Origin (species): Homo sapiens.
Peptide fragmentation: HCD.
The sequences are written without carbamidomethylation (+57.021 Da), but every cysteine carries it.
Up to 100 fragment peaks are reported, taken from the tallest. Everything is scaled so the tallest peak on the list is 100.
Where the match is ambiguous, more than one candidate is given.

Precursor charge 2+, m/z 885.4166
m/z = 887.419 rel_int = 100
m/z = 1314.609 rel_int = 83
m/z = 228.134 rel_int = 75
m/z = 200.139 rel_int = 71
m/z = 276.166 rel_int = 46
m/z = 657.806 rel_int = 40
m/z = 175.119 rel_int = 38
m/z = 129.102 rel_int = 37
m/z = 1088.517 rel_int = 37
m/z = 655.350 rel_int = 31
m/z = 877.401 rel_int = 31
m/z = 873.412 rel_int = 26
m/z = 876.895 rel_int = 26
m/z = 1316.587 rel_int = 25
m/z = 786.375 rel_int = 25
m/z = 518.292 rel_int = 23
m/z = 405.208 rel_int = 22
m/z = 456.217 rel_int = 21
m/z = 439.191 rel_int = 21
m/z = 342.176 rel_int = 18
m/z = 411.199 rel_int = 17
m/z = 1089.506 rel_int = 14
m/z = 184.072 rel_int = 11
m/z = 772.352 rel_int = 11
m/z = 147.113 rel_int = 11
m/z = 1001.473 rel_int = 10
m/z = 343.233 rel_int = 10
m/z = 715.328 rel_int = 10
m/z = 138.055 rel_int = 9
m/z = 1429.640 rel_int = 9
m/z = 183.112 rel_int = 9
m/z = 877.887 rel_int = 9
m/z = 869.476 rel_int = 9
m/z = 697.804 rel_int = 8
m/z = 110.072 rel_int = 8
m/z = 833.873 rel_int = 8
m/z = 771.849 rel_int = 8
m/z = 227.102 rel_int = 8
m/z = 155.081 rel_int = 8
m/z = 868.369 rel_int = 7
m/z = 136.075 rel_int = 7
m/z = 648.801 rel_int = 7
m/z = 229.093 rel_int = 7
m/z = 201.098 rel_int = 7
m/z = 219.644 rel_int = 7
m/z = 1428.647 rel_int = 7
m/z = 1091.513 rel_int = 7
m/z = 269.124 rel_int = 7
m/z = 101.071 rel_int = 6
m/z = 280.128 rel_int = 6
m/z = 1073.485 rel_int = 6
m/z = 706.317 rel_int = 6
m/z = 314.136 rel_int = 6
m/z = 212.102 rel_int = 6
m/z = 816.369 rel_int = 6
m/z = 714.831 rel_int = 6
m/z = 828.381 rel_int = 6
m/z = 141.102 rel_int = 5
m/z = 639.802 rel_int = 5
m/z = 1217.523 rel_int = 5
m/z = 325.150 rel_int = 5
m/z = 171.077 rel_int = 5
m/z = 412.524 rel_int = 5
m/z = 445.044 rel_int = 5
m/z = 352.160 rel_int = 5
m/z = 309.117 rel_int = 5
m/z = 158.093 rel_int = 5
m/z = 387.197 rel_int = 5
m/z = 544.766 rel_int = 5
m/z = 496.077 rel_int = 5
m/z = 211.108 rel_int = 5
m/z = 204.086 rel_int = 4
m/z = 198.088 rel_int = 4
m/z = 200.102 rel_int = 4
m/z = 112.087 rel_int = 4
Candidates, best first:
#1 NLNNPESQSMHLETR [0.99]
Modified residues: none; Monoisotopic mass: 1768.8162 Da; Precursor error: +1.4 ppm; From protein: Eukaryotic translation initiation factor 3 subunit A (EIF3A, Q14152); Residues: 219-233; Organism: Homo sapiens; Residues whose order the peaks leave open: N1-L2, P5-E6, S9-M10
Ion assignments: Q immonium 101.071, H immonium 110.072, R-NH3 immonium 112.087, y(1)-NH3 158.093, y(1) 175.119, a(2) 200.139, int. NN-CO 201.098, b(2)-NH3 211.108, int. NP 212.102, int. PE 227.102, b(2) 228.134, int. NN 229.093, y(2) 276.166, b(3)-NH3 325.150, b(3) 342.176, y(3)-H2O 387.197, y(3) 405.208, b(4)-NH3 439.191, b(4) 456.217, y(4) 518.292, y(11)-H2O²⁺ 648.801, y(5) 655.350, y(11)²⁺ 657.806, y(12)-NH3²⁺ 706.317, y(12)²⁺ 714.831, y(13)²⁺ 771.849, y(13)²⁺ isotope 772.352, y(7) 873.412, precursor-NH3²⁺ 876.895, precursor-NH3²⁺ isotope 877.401, y(8) 1001.473, y(9) 1088.517, y(11) 1314.609, y(12) 1428.647, y(12) isotope 1429.640